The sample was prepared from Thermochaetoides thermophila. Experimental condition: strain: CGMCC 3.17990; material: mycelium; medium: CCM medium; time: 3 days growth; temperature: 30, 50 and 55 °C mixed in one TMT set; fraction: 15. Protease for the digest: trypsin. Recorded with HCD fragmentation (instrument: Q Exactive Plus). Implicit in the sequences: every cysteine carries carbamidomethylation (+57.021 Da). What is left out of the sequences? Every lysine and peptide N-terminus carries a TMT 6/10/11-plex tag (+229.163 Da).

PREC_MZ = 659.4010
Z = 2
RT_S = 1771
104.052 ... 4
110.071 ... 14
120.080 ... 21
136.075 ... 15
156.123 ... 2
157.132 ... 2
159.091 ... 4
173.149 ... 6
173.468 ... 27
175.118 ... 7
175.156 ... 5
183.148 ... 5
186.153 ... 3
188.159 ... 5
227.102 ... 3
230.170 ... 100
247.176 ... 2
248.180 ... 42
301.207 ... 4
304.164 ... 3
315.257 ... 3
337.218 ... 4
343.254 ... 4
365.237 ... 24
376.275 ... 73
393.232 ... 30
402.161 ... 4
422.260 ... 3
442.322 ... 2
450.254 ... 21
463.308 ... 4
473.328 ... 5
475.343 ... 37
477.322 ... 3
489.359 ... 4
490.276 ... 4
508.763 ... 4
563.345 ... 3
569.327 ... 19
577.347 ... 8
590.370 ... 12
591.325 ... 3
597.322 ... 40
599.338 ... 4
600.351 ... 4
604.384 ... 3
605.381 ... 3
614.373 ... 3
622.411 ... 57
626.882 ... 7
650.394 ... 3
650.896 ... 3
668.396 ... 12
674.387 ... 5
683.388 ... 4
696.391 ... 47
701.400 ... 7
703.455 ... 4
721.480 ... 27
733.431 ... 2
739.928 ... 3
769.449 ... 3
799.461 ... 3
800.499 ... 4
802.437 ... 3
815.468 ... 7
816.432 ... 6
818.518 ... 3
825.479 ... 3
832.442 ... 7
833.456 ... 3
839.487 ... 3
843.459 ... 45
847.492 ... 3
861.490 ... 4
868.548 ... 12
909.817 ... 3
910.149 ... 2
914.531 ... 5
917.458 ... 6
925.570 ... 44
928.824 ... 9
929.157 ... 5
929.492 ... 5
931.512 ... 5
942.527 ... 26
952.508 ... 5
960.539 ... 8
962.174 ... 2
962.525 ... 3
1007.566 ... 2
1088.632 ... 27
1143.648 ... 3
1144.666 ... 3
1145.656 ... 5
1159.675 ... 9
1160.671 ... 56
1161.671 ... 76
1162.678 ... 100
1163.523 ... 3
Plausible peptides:
1. YGFVFVK (very strong, 99%)
Molecular formula: C61[13C]8H102N10[15N]2O13
Error: -1.8 ppm
Explained intensity: 52%
Cleavages seen: 6 of 6
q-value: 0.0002
Source protein: trimethyllysine dioxygenase (CTHT_0067480, G0SGT3)
Species: Chaetomium thermophilum
Measured neutral mass: 1316.787 Da
Ions assigned: y1 +K (376.275) | y2 +V (475.343) | y3 +F (622.411) | y4 +V (721.480) | y5 +F (868.548) | y6 +G (925.570) | b1 +Y (393.232) | b2 +G (450.254) | b3 +F (597.322) | b4 +V (696.391) | b5 +F (843.459) | b6 +V (942.527) | y3-NH3 (605.381) | a1 (365.237) | a2 (422.260) | a3 (569.327) | a4 (668.396) | a5 (815.468) | a6 (914.531) | precursor-H2O²⁺ (650.394) | int GFV (304.164) | imm. F (120.080) | imm. Y (136.075) | tag ion (230.170) | precursor-H2O²⁺+i (650.896)